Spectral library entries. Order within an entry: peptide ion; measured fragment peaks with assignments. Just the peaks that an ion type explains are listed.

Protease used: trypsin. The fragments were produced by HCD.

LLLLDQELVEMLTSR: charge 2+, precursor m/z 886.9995
> 175.1193 17 "y1",
> 199.1807 57 "a2",
> 201.1226 6 "LD-CO internal",
> 227.1756 100 "b2",
> 229.1194 5 "LD internal",
> 244.0930 5 "DQ internal",
> 258.1089 4 "QE internal",
> 262.1516 10 "y2",
> 340.2596 40 "b3",
> 357.1798 5 "LDQ internal",
> 363.2001 14 "y3",
> 373.1357 4 "DQE internal",
> 470.2622 4 "LLDQ internal",
> 476.2847 7 "y4",
> 486.2181 8 "LDQE internal",
> 607.3248 15 "y5",
> 718.3613 4 "y6-H2O",
> 736.3661 35 "y6",
> 825.4791 4 "b7",
> 835.4359 36 "y7",
> 948.5197 39 "y8",
> 1059.5514 3 "y9-H2O",
> 1077.5642 35 "y9",
> 1188.5942 12 "y10-NH3",
> 1205.6211 32 "y10",
> 1320.6493 79 "y11",
> 1433.7321 46 "y12",
> 1546.8190 18 "y13"
Confidence: very high

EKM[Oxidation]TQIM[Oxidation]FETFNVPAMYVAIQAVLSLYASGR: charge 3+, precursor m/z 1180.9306
> 120.0809 25 "imm F",
> 136.0761 14 "imm Y",
> 169.0973 32 "PA internal",
> 175.1190 21 "y1",
> 232.1403 19 "y2",
> 242.1512 12 "QI internal",
> 262.1194 8 "FN internal",
> 295.1124 10 "M[Oxidation]F internal",
> 300.1373 31 "PAM internal",
> 319.1732 23 "y3",
> 363.1680 10 "TFN internal",
> 390.2097 29 "y4",
> 463.1992 30 "PAMY internal",
> 553.2731 45 "y5",
> 562.2695 25 "PAMYV internal",
> 633.3085 35 "PAMYVA internal",
> 666.3591 36 "y6",
> 747.3696 18 "b6",
> 753.3887 91 "y7",
> 807.3710 10 "b13-H2O 2+",
> 816.3727 18 "b13 2+",
> 816.8746 23 "b13 2+ M+1",
> 866.4742 68 "y8",
> 876.4051 9 "b7-H2O",
> 900.4175 9 "b15 2+",
> 965.5396 63 "y9",
> 1036.5775 93 "y10",
> 1132.5314 8 "b19 2+",
> 1147.6017 10 "y11-NH3",
> 1164.6393 100 "y11",
> 1277.7197 64 "y12",
> 1348.7581 76 "y13",
> 1447.8239 33 "y14",
> 1532.6893 10 "b12",
> 1567.7532 14 "b27-NH3 2+",
> 1610.8951 20 "y15",
> 1611.9081 25 "y15 M+1",
> 1631.7457 35 "b13",
> 1632.7472 39 "b13 M+1",
> 1910.0242 35 "y18",
> 1911.0277 45 "y18 M+1"
Confidence: very high

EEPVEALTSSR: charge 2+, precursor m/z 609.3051
> 158.0925 8 "y1-NH3",
> 169.1336 76 "PV-CO internal",
> 173.0922 12 "EA-CO internal",
> 175.1191 25 "y1",
> 183.0769 6 "EA-H2O internal",
> 187.1443 14 "LT-CO internal",
> 197.1286 41 "PV internal",
> 201.0873 11 "EA internal",
> 201.1236 17 "VE-CO internal",
> 215.1392 9 "LT internal",
> 229.1180 7 "VE internal",
> 231.0966 27 "a2",
> 241.0820 12 "b2-H2O",
> 259.0925 18 "b2",
> 326.1718 20 "EPV internal",
> 338.1352 8 "b3-H2O",
> 349.1859 9 "y3",
> 397.2090 13 "PVEA internal",
> 437.2025 7 "b4-H2O",
> 450.2318 25 "y4",
> 480.2616 43 "y9 2+",
> 563.3160 27 "y5",
> 634.3527 46 "y6",
> 745.3849 9 "y7-H2O",
> 763.3956 100 "y7",
> 862.4656 31 "y8",
> 959.5174 61 "y9"
Confidence: very high

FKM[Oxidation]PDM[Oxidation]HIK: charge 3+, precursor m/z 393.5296
> 120.0808 100 "imm F",
> 129.1023 98 "y1-H2O",
> 130.0864 19 "y1-NH3",
> 147.1128 32 "y1",
> 212.1030 5 "b3 2+",
> 240.6505 8 "y4-CH4SO 2+",
> 260.1982 7 "y2",
> 272.6510 5 "y4 2+",
> 276.1703 7 "b2",
> 346.6903 6 "y6-CH4SO 2+",
> 372.1944 14 "precursor-CH4SO 3+",
> 378.6919 14 "y6 2+",
> 480.2962 5 "y4-CH4SO",
> 659.3282 5 "y5",
> 692.3758 8 "y6-CH4SO",
> 756.3682 11 "y6"
Confidence: very high